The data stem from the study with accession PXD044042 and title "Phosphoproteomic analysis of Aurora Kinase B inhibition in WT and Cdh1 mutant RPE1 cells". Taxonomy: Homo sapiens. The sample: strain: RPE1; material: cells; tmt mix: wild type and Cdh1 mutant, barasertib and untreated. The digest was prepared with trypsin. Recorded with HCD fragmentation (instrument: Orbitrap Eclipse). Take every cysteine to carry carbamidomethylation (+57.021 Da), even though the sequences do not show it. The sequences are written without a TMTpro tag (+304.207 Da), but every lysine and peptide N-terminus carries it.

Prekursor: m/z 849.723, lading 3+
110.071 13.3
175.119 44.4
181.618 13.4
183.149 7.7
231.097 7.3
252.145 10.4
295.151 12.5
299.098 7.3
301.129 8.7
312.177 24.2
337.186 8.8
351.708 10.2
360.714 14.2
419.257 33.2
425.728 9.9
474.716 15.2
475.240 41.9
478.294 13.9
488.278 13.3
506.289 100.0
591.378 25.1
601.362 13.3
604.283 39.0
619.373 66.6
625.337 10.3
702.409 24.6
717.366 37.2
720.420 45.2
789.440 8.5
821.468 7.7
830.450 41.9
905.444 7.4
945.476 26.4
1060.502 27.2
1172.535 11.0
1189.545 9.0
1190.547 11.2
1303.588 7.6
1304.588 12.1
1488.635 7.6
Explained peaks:
ion	m/z
y1 +R	175.119
y2 +H	312.177
y3 +Y	475.240
y4 +E	604.283
y5 +L	717.366
y6 +L	830.450
y7 +D	945.476
y8 +D	1060.502
y9 +E	1189.545
y10 +N	1303.588
b1 +N	419.257
b2 +S	506.289
b3 +I	619.373
b4 +T	720.420
y2-NH3	295.151
b2-H2O	488.278
b3-H2O	601.362
b4-H2O	702.409
a2	478.294
a3	591.378
int. TE	231.097
int. YH	301.129
imm H	110.071
y9 13C	1190.547
y10 13C	1304.588
Interpretation: NSITEIS(+79.97)DNEDDLLEYHR [95%]
Mods: phosphorylation on S7
Molecular formula: C98[13C]7H165N26[15N]2O43P
Calculated monoisotopic mass: 2546.1498 Da
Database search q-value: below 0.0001
Measured neutral mass: 2546.147 Da